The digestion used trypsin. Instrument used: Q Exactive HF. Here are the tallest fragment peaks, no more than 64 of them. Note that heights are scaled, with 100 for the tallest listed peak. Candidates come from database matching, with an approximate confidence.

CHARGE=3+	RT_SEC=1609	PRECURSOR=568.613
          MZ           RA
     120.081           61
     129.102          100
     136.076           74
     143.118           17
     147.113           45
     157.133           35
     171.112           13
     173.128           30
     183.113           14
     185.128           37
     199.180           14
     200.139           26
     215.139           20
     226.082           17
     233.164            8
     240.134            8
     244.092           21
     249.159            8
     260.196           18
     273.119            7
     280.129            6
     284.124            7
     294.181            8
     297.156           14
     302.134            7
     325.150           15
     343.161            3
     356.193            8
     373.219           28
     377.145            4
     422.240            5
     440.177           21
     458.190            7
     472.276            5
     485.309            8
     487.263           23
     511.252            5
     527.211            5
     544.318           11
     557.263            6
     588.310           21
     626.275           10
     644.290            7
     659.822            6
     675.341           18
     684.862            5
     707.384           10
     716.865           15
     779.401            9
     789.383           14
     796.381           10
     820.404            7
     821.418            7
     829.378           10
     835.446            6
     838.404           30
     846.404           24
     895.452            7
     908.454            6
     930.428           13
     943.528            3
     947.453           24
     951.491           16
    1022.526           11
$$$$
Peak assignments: 373.219 y3 +PTR | 487.263 y4 +N | 588.310 y5 +T | 675.341 y6 +S | 789.383 y7 +N | 846.404 y8 +G | 947.453 y9 +T | 244.092 b2 +EN | 343.161 b3 +V | 458.190 b4 +D | 644.290 b6 +VS | 356.193 y3-NH3 | 829.378 y8-NH3 | 930.428 y9-NH3 | 226.082 b2-H2O | 325.150 b3-H2O | 440.177 b4-H2O | 626.275 b6-H2O | 273.119 internal TGN | 284.124 internal DVS-H2O | 302.134 internal DVS
Hits:
#1 ENVDVSITGNSTNPTR: confident, 99%
Modified residues: none
Molecular formula: C68H114N22O29
Theoretical neutral mass: 1702.8122 Da
Intensity explained: 29%
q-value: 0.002